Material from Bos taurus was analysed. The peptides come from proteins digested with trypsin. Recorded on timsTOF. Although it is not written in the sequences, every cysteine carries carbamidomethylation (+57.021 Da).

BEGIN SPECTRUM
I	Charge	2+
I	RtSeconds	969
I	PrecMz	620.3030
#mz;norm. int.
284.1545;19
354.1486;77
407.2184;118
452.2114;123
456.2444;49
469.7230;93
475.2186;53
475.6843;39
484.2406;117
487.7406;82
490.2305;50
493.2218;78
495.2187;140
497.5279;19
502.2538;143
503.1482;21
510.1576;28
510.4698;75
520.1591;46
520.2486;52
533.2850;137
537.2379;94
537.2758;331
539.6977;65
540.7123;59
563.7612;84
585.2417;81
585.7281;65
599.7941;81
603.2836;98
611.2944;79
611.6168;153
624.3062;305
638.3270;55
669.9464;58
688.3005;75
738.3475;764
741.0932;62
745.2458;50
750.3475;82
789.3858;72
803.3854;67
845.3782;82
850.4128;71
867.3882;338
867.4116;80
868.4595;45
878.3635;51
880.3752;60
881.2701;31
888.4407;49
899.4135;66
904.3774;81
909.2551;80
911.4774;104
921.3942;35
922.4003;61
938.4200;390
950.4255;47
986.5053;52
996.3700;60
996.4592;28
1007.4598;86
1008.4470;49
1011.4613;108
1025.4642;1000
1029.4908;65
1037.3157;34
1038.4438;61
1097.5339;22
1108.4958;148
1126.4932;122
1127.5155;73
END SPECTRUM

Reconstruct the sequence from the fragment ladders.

The 2+ precursor ion, m/z 620.3030, has neutral mass 1238.591 Da.

y ladder as read from the C-terminus, with water plus a proton (19.018) as the base:
y(n) 537.2758: +518.2580 = a gap of unknown composition
y(n) 624.3062: +87.0304 = S
y(n) 738.3475: +114.0413 = N
y(n) 867.3882: +129.0407 = E
y(n) 938.4200: +71.0318 = A
y(n) 1025.4642: +87.0442 = S
y(n) 1126.4932: +101.0290 = T
Remainder from the last y ion to MH+: 113.11 = L/I

Sequence with mass gaps: LTSAENS{518.2580}. Any L could be I.

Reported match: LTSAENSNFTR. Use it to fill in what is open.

518.2580: NFTR, 518.260 by calculation
Its calculated mass is 1238.589 Da, and the precursor gives 1238.591.

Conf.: confident
Peak assignments:
m/z 537.28: y4
m/z 624.31: y5
m/z 738.35: y6
m/z 867.39: y7
m/z 938.42: y8
m/z 469.72: y8^2+
m/z 1025.46: y9
m/z 1126.49: y10
m/z 563.76: y10^2+
m/z 502.25: b5
m/z 520.25: y4-NH3
m/z 921.39: y8-NH3
m/z 1007.46: y9-H2O
m/z 1008.45: y9-NH3
m/z 1108.50: y10-H2O
m/z 284.15: b3-H2O
m/z 484.24: b5-H2O
m/z 611.29: parent-H2O^2+